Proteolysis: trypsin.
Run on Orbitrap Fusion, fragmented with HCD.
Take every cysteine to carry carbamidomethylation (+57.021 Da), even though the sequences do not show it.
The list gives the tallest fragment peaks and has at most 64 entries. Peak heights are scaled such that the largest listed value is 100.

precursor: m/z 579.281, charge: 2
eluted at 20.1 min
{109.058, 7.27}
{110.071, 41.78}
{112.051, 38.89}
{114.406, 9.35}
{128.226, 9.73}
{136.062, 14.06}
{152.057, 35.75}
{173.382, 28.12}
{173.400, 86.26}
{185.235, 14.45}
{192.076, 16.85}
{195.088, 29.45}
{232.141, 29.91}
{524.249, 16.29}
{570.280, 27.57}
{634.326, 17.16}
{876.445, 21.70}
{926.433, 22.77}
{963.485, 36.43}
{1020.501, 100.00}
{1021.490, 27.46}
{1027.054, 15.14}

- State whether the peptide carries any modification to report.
  No modifications to list.

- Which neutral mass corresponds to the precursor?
  Result 1156.547 Da; calc: (m/z − 1.00728) × 2.

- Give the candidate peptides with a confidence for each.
  HGSELVTSDGR, probability 99%

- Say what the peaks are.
  110.071,Imm-H
195.088,b2+
232.141,y2+
524.249,b5+
570.280,prec-H2O++
634.326,y6+
876.445,y8+
926.433,b9+
963.485,y9+
1020.501,y10+

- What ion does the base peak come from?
  The m/z 1020.501 peak is y10+, meaning the last 10 residues (GSELVTSDGR), charge 1+.

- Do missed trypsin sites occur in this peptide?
  No, none.

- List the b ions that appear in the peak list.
  b2, b5 and b9.